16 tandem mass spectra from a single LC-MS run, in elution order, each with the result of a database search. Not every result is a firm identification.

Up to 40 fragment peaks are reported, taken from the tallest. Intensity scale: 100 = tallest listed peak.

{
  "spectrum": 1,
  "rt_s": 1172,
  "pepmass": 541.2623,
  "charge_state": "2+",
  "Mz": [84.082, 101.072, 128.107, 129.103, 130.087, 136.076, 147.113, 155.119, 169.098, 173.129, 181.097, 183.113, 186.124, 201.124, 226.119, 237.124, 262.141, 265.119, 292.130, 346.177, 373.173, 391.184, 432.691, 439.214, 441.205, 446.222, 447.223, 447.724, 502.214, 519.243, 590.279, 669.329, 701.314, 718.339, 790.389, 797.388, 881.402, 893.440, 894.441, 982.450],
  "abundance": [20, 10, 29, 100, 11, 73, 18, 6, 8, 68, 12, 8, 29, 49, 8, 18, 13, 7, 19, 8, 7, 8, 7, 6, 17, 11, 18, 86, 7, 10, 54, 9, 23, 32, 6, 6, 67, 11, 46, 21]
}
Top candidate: VTYQAQQ(+0.98)DK
Confidence: probable, 90%
Competing matches: VTYQAQ(+0.98)QDK, outside chance, 10%
Localization is not certain.
Modified residues: deamidation on Q7
Elemental formula: C46H72N12O18
Calculated mass: 1080.5088 Da
Organism: Mus musculus
Neutral mass: 1080.510 Da
Annotation (top candidate): 84.08 -> imm K-NH3, 101.07 -> imm Q, 129.10 -> y1-H2O+, 130.09 -> y1-NH3+, 136.08 -> imm Y, 147.11 -> y1+, 173.13 -> a2+, 183.11 -> b2-H2O+, 201.12 -> b2+, 237.12 -> TY-CO internal, 262.14 -> y2+, 265.12 -> TY internal, 292.13 -> YQ internal, 346.18 -> b3-H2O+, 373.17 -> y3-H2O+, 391.18 -> y3+, 432.69 -> y7-NH3++, 441.21 -> y7++, 502.21 -> y4-NH3+, 519.24 -> y4+, 590.28 -> y5+, 701.31 -> y6-NH3+, 718.34 -> y6+, 881.40 -> y7+, 982.45 -> y8+

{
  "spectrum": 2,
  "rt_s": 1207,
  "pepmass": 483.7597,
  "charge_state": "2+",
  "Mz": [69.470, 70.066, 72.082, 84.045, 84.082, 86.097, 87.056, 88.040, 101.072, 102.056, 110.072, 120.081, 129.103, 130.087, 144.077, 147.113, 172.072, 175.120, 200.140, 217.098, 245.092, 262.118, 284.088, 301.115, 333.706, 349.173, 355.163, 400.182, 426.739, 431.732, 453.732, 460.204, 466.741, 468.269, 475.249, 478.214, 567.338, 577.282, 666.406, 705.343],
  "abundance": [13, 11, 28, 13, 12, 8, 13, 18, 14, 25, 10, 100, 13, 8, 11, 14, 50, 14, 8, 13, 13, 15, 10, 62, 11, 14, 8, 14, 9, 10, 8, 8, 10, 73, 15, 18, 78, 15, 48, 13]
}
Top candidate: NGQ(+0.98)VVGHVR
Confidence: secure, 98%
Modified residues: deamidation on Q3
Elemental formula: C40H67N15O13
Calculated mass: 965.5043 Da
Organism: Mus musculus
Neutral mass: 965.505 Da
Annotation: 72.08 -> imm V, 87.06 -> a1+, 110.07 -> imm H, 144.08 -> a2+, 172.07 -> b2+, 175.12 -> y1+, 284.09 -> b3-NH3+, 301.12 -> b3+, 333.71 -> y6++, 400.18 -> b4+, 426.74 -> y8++, 468.27 -> y4+, 475.25 -> parent-NH3++, 567.34 -> y5+, 666.41 -> y6+

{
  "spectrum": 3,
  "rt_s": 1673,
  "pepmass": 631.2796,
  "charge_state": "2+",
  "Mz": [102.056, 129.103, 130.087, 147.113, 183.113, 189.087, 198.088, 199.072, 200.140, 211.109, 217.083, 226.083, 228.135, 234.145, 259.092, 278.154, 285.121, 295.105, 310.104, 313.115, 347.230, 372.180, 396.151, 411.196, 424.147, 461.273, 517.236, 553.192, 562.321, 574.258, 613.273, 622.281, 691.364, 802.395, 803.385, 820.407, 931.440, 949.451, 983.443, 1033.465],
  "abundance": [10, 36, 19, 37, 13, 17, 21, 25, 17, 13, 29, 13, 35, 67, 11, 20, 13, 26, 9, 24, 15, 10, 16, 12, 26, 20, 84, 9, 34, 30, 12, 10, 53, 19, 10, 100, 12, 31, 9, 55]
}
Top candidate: D(-18.01)GASEEETNLSK
Confidence: probable, 85%
Competing matches: something else, outside chance, 15%
Modified residues: dehydration on D1
Elemental formula: C50H80N14O24
Calculated mass: 1260.5470 Da
Organism: Mus musculus
Neutral mass: 1260.545 Da
Annotation: 102.06 -> imm E, 129.10 -> y1-H2O+, 130.09 -> y1-NH3+, 147.11 -> y1+, 189.09 -> SE-CO internal, 198.09 -> a3+, 199.07 -> SE-H2O internal, 200.14 -> NL-CO internal, 217.08 -> SE internal, 226.08 -> b3+, 228.14 -> NL internal, 234.15 -> y2+, 259.09 -> EE internal, 285.12 -> a4+, 295.11 -> b4-H2O+, 313.12 -> b4+, 347.23 -> y3+, 424.15 -> b5-H2O+, 461.27 -> y4+, 553.19 -> b6-H2O+, 562.32 -> y5+, 574.26 -> y11-NH3++, 622.28 -> parent-H2O++, 691.36 -> y6+, 802.40 -> y7-H2O+, 803.39 -> y7-NH3+, 820.41 -> y7+, 931.44 -> y8-H2O+, 949.45 -> y8+

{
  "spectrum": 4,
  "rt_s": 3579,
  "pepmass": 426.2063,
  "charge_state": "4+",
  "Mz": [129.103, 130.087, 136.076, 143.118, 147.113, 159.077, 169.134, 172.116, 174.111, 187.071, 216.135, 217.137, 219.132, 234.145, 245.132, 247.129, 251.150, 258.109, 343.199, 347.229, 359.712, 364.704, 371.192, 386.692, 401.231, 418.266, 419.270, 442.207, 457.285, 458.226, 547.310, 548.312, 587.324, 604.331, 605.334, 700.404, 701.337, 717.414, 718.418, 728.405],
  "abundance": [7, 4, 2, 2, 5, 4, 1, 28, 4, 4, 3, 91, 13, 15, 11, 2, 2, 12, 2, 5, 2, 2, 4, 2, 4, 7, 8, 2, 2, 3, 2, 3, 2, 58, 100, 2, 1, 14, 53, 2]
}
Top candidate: N(+0.98)AIHTYTQAGSHMAAK
Confidence: uncertain, 55%
Competing matches: NAIHTYTQ(+0.98)AGSHMAAK, outside chance, 5%; something else, uncertain, 40%
Localization is not certain.
Neutral mass: 1700.796 Da
Annotation (top candidate): 129.10 -> y1-H2O+, 130.09 -> y1-NH3+, 136.08 -> imm Y, 147.11 -> y1+, 159.08 -> a2+, 187.07 -> b2+, 386.69 -> y8++, 442.21 -> y9-NH3++, 701.34 -> b6+

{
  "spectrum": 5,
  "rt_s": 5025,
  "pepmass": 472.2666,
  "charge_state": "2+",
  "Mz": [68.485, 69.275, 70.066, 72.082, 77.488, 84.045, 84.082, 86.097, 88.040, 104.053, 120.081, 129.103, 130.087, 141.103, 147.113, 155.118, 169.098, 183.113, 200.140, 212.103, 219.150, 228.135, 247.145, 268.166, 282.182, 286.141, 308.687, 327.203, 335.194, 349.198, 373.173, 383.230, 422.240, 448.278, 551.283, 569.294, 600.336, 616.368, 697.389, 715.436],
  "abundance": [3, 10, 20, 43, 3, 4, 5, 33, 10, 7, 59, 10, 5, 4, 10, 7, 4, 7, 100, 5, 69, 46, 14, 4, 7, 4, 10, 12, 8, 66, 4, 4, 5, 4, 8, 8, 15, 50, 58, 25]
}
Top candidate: VFPPNLEK
Confidence: outside chance, 35%
Competing matches: something else, favoured, 65%
Neutral mass: 942.519 Da
Annotation: 70.07 -> imm P, 72.08 -> imm V, 84.05 -> imm E-H2O, 84.08 -> imm K-NH3, 86.10 -> imm L/I, 120.08 -> imm F, 129.10 -> y1-H2O+, 130.09 -> y1-NH3+, 147.11 -> y1+, 200.14 -> NL-CO internal, 212.10 -> PN internal, 219.15 -> a2+, 228.14 -> NL internal, 247.15 -> b2+, 349.20 -> y6++, 422.24 -> PPNL internal, 551.28 -> PPNLE internal, 600.34 -> y5+, 697.39 -> y6+

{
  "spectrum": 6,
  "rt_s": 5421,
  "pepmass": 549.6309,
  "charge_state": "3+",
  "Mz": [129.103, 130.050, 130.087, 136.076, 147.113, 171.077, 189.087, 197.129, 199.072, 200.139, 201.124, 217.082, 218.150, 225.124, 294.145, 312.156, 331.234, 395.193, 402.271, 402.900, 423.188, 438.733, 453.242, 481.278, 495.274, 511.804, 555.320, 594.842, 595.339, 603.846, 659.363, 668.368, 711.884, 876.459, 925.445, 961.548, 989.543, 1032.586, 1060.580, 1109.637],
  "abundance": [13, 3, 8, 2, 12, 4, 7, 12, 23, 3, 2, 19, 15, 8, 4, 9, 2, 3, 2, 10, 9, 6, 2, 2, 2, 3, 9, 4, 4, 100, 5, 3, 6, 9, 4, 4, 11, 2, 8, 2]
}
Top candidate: E(-18.01)LSEPSSTRIYAIAK
Confidence: favoured, 80%
Competing matches: something else, outside chance, 20%
Neutral mass: 1645.871 Da
Annotation: 129.10 -> y1-H2O+, 130.09 -> y1-NH3+, 136.08 -> imm Y, 147.11 -> y1+, 171.08 -> ST-H2O internal, 189.09 -> ST internal, 197.13 -> a2+, 199.07 -> SE-H2O internal, 200.14 -> y2-H2O+, 201.12 -> y2-NH3+, 217.08 -> SE internal, 218.15 -> y2+, 225.12 -> b2+, 294.15 -> b3-H2O+, 312.16 -> b3+, 331.23 -> y3+, 402.27 -> y4+, 423.19 -> b4-H2O+, 511.80 -> y9++, 555.32 -> y10++, 594.84 -> y11-H2O++, 595.34 -> y11-NH3++, 603.85 -> y11++, 659.36 -> y12-H2O++, 668.37 -> y12++, 711.88 -> y13++, 1109.64 -> y10+

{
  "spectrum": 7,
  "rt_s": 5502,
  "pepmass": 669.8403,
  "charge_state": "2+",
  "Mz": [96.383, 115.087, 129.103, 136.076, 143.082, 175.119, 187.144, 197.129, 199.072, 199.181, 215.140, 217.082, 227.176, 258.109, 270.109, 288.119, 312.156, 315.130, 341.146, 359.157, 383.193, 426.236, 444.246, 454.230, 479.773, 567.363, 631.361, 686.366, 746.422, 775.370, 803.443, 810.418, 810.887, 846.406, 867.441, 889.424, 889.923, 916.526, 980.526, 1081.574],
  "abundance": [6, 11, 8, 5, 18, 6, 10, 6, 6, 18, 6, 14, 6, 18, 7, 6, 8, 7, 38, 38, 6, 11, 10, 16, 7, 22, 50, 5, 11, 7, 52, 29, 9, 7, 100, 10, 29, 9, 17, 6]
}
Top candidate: unidentified
Neutral mass: 1337.666 Da

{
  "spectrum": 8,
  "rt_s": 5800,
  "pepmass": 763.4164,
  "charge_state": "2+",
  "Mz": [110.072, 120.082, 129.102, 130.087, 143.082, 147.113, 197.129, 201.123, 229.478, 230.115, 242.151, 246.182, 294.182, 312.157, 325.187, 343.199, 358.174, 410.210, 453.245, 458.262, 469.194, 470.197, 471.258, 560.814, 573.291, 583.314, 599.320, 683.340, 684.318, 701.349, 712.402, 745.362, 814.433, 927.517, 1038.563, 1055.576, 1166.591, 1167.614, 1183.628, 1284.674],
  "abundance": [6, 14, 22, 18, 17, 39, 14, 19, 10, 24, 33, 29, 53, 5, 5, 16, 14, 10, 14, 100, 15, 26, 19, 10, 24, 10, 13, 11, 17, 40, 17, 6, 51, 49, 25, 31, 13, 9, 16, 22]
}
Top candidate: AAVTQQLIQDPDVK
Confidence: secure, 99%
Modified residues: none
Elemental formula: C66H112N18O23
Calculated mass: 1524.8148 Da
Organism: Mus musculus
Neutral mass: 1524.818 Da
Termini: one end was not made by the enzyme
Annotation: 129.10 -> y1-H2O+, 130.09 -> y1-NH3+, 143.08 -> b2+, 147.11 -> y1+, 201.12 -> VT internal, 230.12 -> TQ internal, 242.15 -> b3+, 246.18 -> y2+, 312.16 -> PDV internal, 325.19 -> b4-H2O+, 343.20 -> b4+, 358.17 -> TQQ internal, 453.25 -> b5-H2O+, 458.26 -> y4+, 471.26 -> b5+, 573.29 -> y5+, 583.31 -> y10-H2O++, 599.32 -> b6+, 683.34 -> y6-H2O+, 684.32 -> y6-NH3+, 701.35 -> y6+, 712.40 -> b7+, 814.43 -> y7+, 927.52 -> y8+, 1055.58 -> y9+, 1183.63 -> y10+, 1284.67 -> y11+

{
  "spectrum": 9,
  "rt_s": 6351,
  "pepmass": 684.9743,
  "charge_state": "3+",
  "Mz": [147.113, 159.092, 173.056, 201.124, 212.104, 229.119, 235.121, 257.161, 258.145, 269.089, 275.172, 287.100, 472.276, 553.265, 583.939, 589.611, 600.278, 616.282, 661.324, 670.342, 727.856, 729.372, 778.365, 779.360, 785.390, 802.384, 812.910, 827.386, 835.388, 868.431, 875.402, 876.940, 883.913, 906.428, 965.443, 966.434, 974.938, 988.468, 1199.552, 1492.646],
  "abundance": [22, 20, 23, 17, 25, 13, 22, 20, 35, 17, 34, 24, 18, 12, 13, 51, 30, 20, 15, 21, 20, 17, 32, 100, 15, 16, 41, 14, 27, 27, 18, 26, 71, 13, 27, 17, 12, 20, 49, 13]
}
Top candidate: N(+0.98)GNPNGEGLPHWPEYDQK
Confidence: probable, 95%
Modified residues: deamidation on N1
Elemental formula: C90H125N25O31
Calculated mass: 2051.8973 Da
Organism: Mus musculus
Neutral mass: 2051.901 Da
Annotation: 147.11 -> y1+, 159.09 -> imm W, 173.06 -> b2+, 212.10 -> NP internal, 235.12 -> PH internal, 257.16 -> y2-H2O+, 258.15 -> y2-NH3+, 269.09 -> b3-H2O+, 275.17 -> y2+, 287.10 -> b3+, 553.27 -> y4+, 589.61 -> y15+++, 600.28 -> y9++, 778.37 -> y13++, 779.36 -> y6+, 835.39 -> y14++, 875.40 -> y15-NH3++, 883.91 -> y15++, 965.44 -> y7+, 1199.55 -> y9+

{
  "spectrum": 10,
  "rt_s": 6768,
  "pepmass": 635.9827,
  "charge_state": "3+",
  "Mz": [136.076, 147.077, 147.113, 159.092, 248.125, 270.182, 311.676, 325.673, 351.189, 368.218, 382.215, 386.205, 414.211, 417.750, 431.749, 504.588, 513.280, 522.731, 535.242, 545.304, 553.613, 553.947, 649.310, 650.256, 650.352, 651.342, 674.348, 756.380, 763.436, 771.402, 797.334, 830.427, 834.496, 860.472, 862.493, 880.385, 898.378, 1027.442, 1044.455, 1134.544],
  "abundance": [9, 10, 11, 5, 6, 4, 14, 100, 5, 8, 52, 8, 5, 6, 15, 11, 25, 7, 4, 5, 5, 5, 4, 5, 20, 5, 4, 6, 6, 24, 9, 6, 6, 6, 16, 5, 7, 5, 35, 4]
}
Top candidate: ELRFLSNC(+57.02)NPEQLER at M+1
Confidence: probable, 85%
Competing matches: something else, outside chance, 15%
Modified residues: carbamidomethylation on C8
Elemental formula: C80H129N25O27S
Calculated mass: 1903.9210 Da
Organism: Mus musculus
Neutral mass: 1904.926 Da (M+1 peak)
Annotation: 386.21 -> y6++, 545.30 -> y4+, 674.35 -> y5+, 771.40 -> y6+, 860.47 -> b7+, 1134.54 -> b9+

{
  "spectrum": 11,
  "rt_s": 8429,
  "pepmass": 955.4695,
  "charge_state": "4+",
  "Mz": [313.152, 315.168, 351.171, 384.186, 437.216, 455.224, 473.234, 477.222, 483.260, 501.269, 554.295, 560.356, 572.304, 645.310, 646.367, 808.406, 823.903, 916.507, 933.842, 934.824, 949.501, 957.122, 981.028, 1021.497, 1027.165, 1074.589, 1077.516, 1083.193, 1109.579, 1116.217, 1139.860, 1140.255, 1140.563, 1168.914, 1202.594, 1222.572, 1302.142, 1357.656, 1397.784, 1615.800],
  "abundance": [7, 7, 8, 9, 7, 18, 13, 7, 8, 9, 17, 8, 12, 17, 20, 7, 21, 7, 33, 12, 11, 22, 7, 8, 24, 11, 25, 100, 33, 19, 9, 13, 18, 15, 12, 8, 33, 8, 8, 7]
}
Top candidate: AAATSAVPAPNHQPEVFC(+57.02)NQIFINNEWHDAVSRK
Confidence: uncertain, 60%
Competing matches: something else, uncertain, 40%
Neutral mass: 3817.849 Da
Annotation: 315.17 -> b4+, 384.19 -> b5-H2O+, 455.22 -> b6-H2O+, 473.23 -> b6+, 477.22 -> PNHQ internal, 554.30 -> b7-H2O+, 560.36 -> y5+, 572.30 -> b7+, 645.31 -> PAPNHQ internal, 808.41 -> y13++, 1027.17 -> y25+++, 1083.19 -> y27+++, 1116.22 -> y28+++, 1168.91 -> y30+++, 1202.59 -> y31+++, 1302.14 -> y21++, 1357.66 -> y22-NH3++, 1615.80 -> y13+

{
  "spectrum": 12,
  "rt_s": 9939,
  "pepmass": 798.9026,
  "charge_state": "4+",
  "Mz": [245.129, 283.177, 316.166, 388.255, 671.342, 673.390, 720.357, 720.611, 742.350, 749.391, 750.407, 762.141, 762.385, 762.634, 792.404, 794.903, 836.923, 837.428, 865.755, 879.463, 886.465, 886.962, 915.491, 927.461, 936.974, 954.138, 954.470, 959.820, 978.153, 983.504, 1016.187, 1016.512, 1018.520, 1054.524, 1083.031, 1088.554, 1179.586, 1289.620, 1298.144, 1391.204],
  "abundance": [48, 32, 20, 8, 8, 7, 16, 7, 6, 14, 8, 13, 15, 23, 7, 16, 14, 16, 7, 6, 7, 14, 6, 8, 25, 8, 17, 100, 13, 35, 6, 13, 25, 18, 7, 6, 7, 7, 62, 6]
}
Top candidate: FPAPGKPGNYQYTVFLRSDSYMGLDQIK
Confidence: probable, 90%
Modified residues: none
Elemental formula: C147H218N36O42S
Calculated mass: 3191.5750 Da
Organism: Mus musculus
Neutral mass: 3191.581 Da
Annotation: 245.13 -> b2+, 283.18 -> PGK internal, 316.17 -> b3+, 388.26 -> y3+, 673.39 -> y6+, 762.14 -> y27++++, 762.39 -> y27++++ M+1, 762.63 -> y27++++ M+2, 836.92 -> y14++, 837.43 -> y14++ M+1, 865.76 -> y22+++, 886.47 -> y15++, 927.46 -> y24+++, 936.97 -> y16++, 959.82 -> y25+++, 983.50 -> y26+++, 1018.52 -> y17++, 1054.52 -> y9+, 1289.62 -> y22-NH3++, 1298.14 -> y22++

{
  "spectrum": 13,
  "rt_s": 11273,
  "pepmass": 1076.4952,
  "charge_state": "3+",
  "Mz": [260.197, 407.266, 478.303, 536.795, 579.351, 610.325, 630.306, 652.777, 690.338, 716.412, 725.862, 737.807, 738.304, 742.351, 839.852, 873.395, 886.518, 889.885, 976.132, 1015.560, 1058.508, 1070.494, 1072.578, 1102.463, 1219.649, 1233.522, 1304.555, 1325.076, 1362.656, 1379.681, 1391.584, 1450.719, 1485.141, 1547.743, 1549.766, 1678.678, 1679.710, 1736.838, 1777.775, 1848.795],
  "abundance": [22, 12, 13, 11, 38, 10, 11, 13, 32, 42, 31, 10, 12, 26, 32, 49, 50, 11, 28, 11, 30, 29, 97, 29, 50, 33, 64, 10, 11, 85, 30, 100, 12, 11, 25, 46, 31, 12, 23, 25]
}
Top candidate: DADPILRC(+57.02)EM(+31.99)ASTGEVAC(+57.02)FGEGIHTAFLK
Confidence: probable, 90%
Modified residues: carbamidomethylation on C8, dioxidation on M10 and carbamidomethylation on C18
Elemental formula: C137H215N37O47S3
Calculated mass: 3226.4733 Da
Organism: Mus musculus
Neutral mass: 3226.464 Da
Annotation: 260.20 -> y2+, 407.27 -> y3+, 478.30 -> y4+, 536.80 -> y10++, 579.35 -> y5+, 610.33 -> y11++, 652.78 -> b11++, 690.34 -> y12++, 716.41 -> y6+, 725.86 -> y13++, 738.30 -> b13-NH3++, 839.85 -> b15++, 886.52 -> y8+, 976.13 -> y26+++, 1015.56 -> y9+, 1070.49 -> b9+, 1072.58 -> y10+, 1219.65 -> y11+, 1233.52 -> b10+, 1304.56 -> b11+, 1325.08 -> b24++, 1362.66 -> y12-NH3+, 1379.68 -> y12+, 1391.58 -> b12+, 1450.72 -> y13+, 1547.74 -> y28-H2O++, 1549.77 -> y14+, 1777.78 -> b16+, 1848.80 -> b17+

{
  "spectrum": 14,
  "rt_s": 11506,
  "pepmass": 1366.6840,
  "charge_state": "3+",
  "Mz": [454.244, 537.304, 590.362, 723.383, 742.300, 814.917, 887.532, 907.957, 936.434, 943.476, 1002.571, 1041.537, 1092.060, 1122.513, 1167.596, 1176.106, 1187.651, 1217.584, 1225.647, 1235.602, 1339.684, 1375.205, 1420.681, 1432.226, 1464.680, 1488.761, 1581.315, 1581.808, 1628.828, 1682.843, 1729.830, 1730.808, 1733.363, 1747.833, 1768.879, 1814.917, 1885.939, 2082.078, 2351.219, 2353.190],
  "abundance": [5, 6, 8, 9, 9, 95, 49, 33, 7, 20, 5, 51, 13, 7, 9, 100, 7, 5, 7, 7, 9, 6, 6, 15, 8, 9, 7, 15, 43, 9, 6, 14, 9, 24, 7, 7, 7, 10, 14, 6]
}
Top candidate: LFATEATSDWLNANNVPATPVAWPSQEGQN(+0.98)PSLSSIRK
Confidence: probable, 85%
Competing matches: LFATEATSDWLNANNVPATPVAWPSQEGQ(+0.98)NPSLSSIRK, outside chance, 10%
Localization is not certain.
Modified residues: deamidation on N30
Elemental formula: C181H277N49O60
Calculated mass: 4097.0130 Da
Organism: Mus musculus
Neutral mass: 4097.030 Da
Annotation (top candidate): 454.24 -> PVAW internal, 537.30 -> PATPVA internal, 590.36 -> y5+, 814.92 -> y15++, 887.53 -> y8+, 907.96 -> y16++, 936.43 -> b9+, 943.48 -> y17++, 1041.54 -> y19++, 1092.06 -> y20++, 1122.51 -> b10+, 1167.60 -> y22-NH3++, 1176.11 -> y22++, 1187.65 -> y11+, 1217.58 -> b11-H2O+, 1225.65 -> y23++, 1235.60 -> b11+, 1339.68 -> y25++, 1375.21 -> y26++, 1420.68 -> b13+, 1432.23 -> y27++, 1488.76 -> y28++, 1581.81 -> y29++, 1628.83 -> y15+, 1682.84 -> y31++, 1729.83 -> b16-H2O+, 1730.81 -> b16-NH3+, 1733.36 -> y32++, 1747.83 -> b16+, 1768.88 -> y33++, 1814.92 -> y16+, 1885.94 -> y17+, 2082.08 -> y19+, 2351.22 -> y22+

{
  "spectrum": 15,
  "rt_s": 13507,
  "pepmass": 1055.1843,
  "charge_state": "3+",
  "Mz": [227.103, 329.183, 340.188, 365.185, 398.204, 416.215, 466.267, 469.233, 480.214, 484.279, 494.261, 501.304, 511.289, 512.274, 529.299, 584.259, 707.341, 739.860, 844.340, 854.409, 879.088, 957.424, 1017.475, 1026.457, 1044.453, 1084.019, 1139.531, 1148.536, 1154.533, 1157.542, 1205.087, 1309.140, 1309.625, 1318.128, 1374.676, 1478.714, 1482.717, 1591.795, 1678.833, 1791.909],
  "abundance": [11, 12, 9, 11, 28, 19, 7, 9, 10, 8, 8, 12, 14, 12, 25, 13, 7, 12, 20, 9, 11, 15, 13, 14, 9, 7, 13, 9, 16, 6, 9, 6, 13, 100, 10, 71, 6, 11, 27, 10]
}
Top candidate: SLSQLPEIEDMEISLPNIHYFNIDMSK
Confidence: secure, 99%
Modified residues: none
Elemental formula: C140H219N33O46S2
Calculated mass: 3162.5253 Da
Organism: Mus musculus
Neutral mass: 3162.531 Da
Termini: one end was not made by the enzyme
Annotation: 227.10 -> PE internal, 329.18 -> LSQ internal, 340.19 -> LPE internal, 365.19 -> y3+, 398.20 -> b4-H2O+, 416.22 -> b4+, 469.23 -> PEIE internal, 480.21 -> y4+, 501.30 -> a5+, 511.29 -> b5-H2O+, 512.27 -> b5-NH3+, 529.30 -> b5+, 584.26 -> PEIED internal, 707.34 -> y6+, 739.86 -> y12++, 854.41 -> y7+, 1017.48 -> y8+, 1084.02 -> y18++, 1139.53 -> y19-H2O++, 1148.54 -> y19++, 1154.53 -> y9+, 1205.09 -> y20++, 1309.63 -> y22-NH3++, 1318.13 -> y22++, 1374.68 -> y23++, 1478.71 -> y12+, 1591.80 -> y13+, 1678.83 -> y14+, 1791.91 -> y15+

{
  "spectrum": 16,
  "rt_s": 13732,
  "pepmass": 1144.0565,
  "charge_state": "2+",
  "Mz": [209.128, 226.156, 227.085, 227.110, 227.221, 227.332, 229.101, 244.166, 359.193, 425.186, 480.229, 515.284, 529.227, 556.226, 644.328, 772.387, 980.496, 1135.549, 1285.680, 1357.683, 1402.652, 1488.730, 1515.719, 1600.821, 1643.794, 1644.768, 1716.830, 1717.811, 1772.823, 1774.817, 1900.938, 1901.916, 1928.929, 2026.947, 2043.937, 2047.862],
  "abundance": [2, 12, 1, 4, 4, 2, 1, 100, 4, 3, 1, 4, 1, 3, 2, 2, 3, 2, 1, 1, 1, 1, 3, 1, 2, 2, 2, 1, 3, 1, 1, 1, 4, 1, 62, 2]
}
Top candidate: C(+39.99)LAPMMSEVMRILQEGVDPK
Confidence: favoured, 70%
Competing matches: something else, outside chance, 30%
Neutral mass: 2286.098 Da
Annotation: 226.16 -> y2-H2O+, 229.10 -> a2+, 244.17 -> y2+, 359.19 -> y3+, 425.19 -> b4+, 515.28 -> y5+, 556.23 -> b5+, 644.33 -> y6+, 772.39 -> y7+, 980.50 -> y17++, 1135.55 -> parent-NH3++, 1285.68 -> y11+, 1402.65 -> b12+, 1515.72 -> b13+, 1600.82 -> y14+, 1643.79 -> b14+, 1772.82 -> b15+, 1928.93 -> b17+, 2043.94 -> b18+

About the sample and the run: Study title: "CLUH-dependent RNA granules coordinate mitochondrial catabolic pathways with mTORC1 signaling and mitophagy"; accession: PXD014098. Species: Mus musculus. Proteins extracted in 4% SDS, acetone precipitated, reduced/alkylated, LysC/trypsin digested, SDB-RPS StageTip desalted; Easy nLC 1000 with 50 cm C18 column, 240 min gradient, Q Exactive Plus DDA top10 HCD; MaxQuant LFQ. Sample details: material: primary hepatocytes; genotype: liver-specific Cluh knockout. Proteolytic enzyme: trypsin. Fragmentation used: HCD.